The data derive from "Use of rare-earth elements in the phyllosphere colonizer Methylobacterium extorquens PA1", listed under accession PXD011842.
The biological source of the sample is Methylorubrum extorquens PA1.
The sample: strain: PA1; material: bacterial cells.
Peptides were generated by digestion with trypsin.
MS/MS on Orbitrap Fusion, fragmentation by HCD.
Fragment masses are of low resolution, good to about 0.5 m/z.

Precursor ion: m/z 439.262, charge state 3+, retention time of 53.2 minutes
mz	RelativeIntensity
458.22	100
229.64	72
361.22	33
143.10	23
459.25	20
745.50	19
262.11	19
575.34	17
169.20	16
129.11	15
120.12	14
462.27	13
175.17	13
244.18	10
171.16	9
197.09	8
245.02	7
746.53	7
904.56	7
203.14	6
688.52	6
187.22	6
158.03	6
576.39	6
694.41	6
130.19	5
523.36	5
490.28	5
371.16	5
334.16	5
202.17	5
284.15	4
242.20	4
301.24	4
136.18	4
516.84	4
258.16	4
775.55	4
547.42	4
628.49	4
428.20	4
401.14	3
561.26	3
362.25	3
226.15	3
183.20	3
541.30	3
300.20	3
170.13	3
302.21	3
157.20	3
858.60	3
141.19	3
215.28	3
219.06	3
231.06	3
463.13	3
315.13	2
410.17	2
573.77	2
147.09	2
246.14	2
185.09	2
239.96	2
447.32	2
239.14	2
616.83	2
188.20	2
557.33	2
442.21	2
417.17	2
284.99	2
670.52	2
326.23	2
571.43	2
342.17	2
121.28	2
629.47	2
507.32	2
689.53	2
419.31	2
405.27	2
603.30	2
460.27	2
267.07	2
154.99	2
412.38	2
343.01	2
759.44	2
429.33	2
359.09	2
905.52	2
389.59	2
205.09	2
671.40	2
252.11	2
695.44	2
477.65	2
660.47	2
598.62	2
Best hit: AVLKEFGLPVSR - confident
Elemental formula: C61H102N16O16
Matched intensity: 55%
Backbone bonds with an ion: 10 of 11
Protein match: Succinate--CoA ligase [ADP-forming] subunit beta (sucC, A0A1S1P7B2)
Protein positions: 10-21
Order not shown by the fragments: A1-V2
Interpreted peaks: {"immonium F": 120.12, "b2": 171.16, "y1": 175.17, "y4^2+": 229.64, "y2-18": 244.18, "y2": 262.11, "b3": 284.15, "y3": 361.22, "y3 M+1": 362.25, "b4": 412.38, "y4": 458.22, "y4 M+1": 459.25, "y9^2+": 516.84, "b5-18": 523.36, "b5": 541.30, "y6": 628.49, "b6": 688.52, "b6 M+1": 689.53, "b7": 745.50, "b7 M+1": 746.53, "y7": 775.55, "b8": 858.60, "y8": 904.56, "y8 M+1": 905.52}